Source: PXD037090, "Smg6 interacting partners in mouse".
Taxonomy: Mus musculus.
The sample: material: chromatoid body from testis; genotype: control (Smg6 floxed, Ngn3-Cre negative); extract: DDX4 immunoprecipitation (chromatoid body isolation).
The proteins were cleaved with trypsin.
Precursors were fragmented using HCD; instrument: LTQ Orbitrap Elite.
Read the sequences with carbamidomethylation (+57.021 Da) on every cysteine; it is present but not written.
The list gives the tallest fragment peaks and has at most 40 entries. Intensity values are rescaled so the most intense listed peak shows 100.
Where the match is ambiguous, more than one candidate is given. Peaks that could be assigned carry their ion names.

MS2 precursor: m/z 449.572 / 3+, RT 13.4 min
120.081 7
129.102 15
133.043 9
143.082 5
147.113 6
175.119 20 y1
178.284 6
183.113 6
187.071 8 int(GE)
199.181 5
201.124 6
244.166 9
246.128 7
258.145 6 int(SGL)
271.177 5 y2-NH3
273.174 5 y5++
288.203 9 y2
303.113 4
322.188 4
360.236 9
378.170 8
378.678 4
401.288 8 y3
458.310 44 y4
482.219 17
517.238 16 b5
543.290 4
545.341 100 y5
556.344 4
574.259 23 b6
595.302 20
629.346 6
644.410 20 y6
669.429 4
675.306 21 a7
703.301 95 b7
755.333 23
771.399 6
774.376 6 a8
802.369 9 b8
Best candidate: SRSGEGEVSGLLR (0.99)
Elemental formula: C54H95N19O21
Calculated mass: 1345.6950 Da
Share of listed intensity explained: 67%
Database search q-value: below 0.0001
Protein's organism: Mus musculus
Measured neutral mass: 1345.694 Da
Order taken from the database: S1-E5